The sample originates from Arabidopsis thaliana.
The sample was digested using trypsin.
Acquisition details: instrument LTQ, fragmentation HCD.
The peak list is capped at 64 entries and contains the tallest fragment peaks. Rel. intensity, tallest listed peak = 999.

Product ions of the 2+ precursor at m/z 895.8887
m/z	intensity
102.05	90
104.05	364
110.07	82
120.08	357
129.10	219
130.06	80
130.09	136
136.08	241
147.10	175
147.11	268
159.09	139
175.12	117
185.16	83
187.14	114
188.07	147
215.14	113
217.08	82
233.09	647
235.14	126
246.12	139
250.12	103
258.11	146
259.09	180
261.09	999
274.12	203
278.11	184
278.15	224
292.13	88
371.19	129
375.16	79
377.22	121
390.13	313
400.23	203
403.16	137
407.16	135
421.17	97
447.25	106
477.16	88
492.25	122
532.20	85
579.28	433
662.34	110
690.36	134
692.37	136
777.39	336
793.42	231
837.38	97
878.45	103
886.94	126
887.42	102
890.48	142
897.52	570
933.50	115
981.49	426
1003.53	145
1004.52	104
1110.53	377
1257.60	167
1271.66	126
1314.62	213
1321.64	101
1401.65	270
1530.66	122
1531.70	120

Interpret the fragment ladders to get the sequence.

Neutral precursor mass: 1789.763 Da, from m/z 895.8887 at charge 2+.

y-ion series, C-terminus onward, starting at 19.018 (water plus a proton):
y1 147.11: +128.09 = K
y2 278.15: +131.04 = M
y3 377.22: +99.07 = V
y4 492.25: +115.03 = D
y5 579.28: +87.03 = S
y7 793.42: +214.14 = a gap that fits L/I + T (order open)
y9 981.49: +188.07 = a gap that fits G + M, or S + T (order open)
y10 1110.53: +129.04 = E
y11 1257.60: +147.07 = F
y12 1314.62: +57.02 = G
y13 1401.65: +87.03 = S
Beyond the last y ion, up to the whole peptide (MH+): 389.12 = an unread stretch

b series, N-terminal end first, starting from the mass of a proton (1.007):
b2 261.09: +260.08 = a gap that fits E + M (order open)
b3 390.13: +129.04 = E
b4 477.16: +87.03 = S

Reading, N- to C-terminus: (260.08 Da)ESGFE(188.07 Da)(214.14 Da)SDVMK (unresolved stretches are given as masses).

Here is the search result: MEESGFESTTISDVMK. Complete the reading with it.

260.08 Da is ME, whose residues add up to 260.083.
188.07 Da is ST, whose residues add up to 188.080.
214.14 Da is TI, whose residues add up to 214.132.
The whole peptide comes to 1789.775 Da, against 1789.763 measured.

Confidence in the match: fairly high, 90%
Marked peaks:
102.05	immonium E
104.05	immonium M
120.08	immonium F
129.10	y1-H2O
130.09	y1-NH3
147.11	y1
187.14	int. TI-CO
215.14	int. TI
217.08	int. ES
233.09	a2
259.09	int. EE
261.09	b2
274.12	int. SGF-H2O
278.15	y2
292.13	int. SGF
377.22	y3
390.13	b3
421.17	int. ESGF
477.16	b4
492.25	y4
579.28	y5
793.42	y7
981.49	y9
1110.53	y10
1257.60	y11
1314.62	y12
1401.65	y13
Looks chimeric with: QELVDC(cam)LGTIAQSGTAK/2 at m/z 895.95, with b2 258.11, b3 371.19, y7 662.34, y10 933.50, y13 1321.64